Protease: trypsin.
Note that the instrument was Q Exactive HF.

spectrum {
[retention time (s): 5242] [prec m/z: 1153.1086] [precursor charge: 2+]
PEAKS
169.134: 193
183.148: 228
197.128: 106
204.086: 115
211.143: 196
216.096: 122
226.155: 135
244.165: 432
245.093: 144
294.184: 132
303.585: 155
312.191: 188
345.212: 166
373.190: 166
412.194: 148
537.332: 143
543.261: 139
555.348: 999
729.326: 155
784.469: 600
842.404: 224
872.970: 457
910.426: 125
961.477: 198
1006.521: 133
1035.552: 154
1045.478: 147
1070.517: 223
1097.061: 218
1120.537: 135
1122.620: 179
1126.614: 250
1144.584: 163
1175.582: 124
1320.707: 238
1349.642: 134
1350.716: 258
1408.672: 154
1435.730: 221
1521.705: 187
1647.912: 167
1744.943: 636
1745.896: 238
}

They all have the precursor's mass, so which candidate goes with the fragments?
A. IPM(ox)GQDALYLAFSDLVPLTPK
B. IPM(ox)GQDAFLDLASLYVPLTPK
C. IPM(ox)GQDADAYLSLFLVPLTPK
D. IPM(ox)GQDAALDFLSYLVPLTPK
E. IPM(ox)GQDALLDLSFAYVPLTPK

Choice E, IPM(ox)GQDALLDLSFAYVPLTPK. b and y ions matched to peaks: 8 for A, 7 for B, 7 for C, 7 for D and 11 for E.

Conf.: secure
Assigned peaks: 169.134 (VP-CO internal), 183.148 (a2), 197.128 (VP internal), 211.143 (b2), 226.155 (y2-H2O), 244.165 (y2), 245.093 (PM(ox) internal), 312.191 (PLT internal), 345.212 (y3), 537.332 (y5-H2O), 543.261 (b5), 555.348 (y5), 729.326 (b7), 842.404 (b8), 872.970 (y16-H2O^2+), 1006.521 (b10-CH4SO), 1070.517 (b10), 1122.620 (y10), 1144.584 (precursor-NH3^2+), 1350.716 (y12), 1647.912 (y15), 1744.943 (y16-H2O)